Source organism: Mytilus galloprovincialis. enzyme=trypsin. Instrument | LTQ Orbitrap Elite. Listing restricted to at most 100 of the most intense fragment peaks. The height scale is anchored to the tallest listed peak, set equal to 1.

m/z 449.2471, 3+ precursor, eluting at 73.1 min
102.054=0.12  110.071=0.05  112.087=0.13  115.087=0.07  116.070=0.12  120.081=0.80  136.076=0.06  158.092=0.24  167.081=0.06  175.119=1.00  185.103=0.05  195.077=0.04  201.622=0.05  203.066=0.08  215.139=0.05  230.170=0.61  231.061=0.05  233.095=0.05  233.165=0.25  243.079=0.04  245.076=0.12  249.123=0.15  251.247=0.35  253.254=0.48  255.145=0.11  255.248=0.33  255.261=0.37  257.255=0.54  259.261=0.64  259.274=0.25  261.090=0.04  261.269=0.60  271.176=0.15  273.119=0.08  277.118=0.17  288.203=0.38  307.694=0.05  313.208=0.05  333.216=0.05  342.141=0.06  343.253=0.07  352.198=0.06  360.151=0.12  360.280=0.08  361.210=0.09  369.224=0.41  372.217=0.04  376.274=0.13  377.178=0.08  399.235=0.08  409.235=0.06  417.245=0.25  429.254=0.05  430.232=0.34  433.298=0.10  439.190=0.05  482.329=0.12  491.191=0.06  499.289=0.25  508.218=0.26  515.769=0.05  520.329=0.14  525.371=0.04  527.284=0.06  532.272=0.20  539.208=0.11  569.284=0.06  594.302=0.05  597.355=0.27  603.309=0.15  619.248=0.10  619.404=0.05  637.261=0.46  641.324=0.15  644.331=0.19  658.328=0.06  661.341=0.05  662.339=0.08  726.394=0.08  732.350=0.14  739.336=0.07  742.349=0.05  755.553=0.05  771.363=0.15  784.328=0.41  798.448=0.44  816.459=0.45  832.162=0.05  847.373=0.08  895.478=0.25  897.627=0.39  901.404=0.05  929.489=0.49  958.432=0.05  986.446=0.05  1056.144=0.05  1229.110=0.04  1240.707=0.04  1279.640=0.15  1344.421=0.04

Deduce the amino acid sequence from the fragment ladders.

Precursor neutral mass is 1344.719 Da (m/z 449.2471, charge state 3+).

Series: y; read from: C-terminus; start: water plus a proton (19.018):
y1 175.119: +156.101 = R
y2 288.203: +113.084 = L/I
y3 417.245: +129.042 = E
y4 532.272: +115.027 = D
y5 603.309: +71.037 = A
y6 732.350: +129.041 = E
y7 847.373: +115.023 = D
The whole peptide (MH+) lies 498.35 above the last y ion, matching a gap (could be L/I + R, after taking off the terminal +229.16, in either order)

Starting from a proton (1.007), the b series reads from the N-terminus:
b1 343.253: +342.246 = L/I with the terminal +229.16
b? 929.489: +586.236 = an unassigned stretch
Last b ion to MH+ minus water: 398.23 = an unassigned stretch

b 343.253 plus y 847.373 differs from the neutral mass plus two protons by 156.11 = R

Record: peptide [TMT6plex]-LRDEADELR, matched; mass 1344.720 Da, calculated. Note that the steps do not separate L from I.

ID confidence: 99%
Identified fragments: 175.119 y1; 288.203 y2; 417.245 y3; 532.272 y4; 603.309 y5; 732.350 y6; 847.373 y7; 343.253 b1; 307.694 b3 2+; 372.217 b4 2+; 929.489 b6; 158.092 y1-NH3; 271.176 y2-NH3; 399.235 y3-H2O; 986.446 y8-NH3; 482.329 b2-NH3; 597.355 b3-NH3; 726.394 b4-NH3; 102.054 E immonium; 112.087 R-NH3 immonium; 230.170 cleaved tag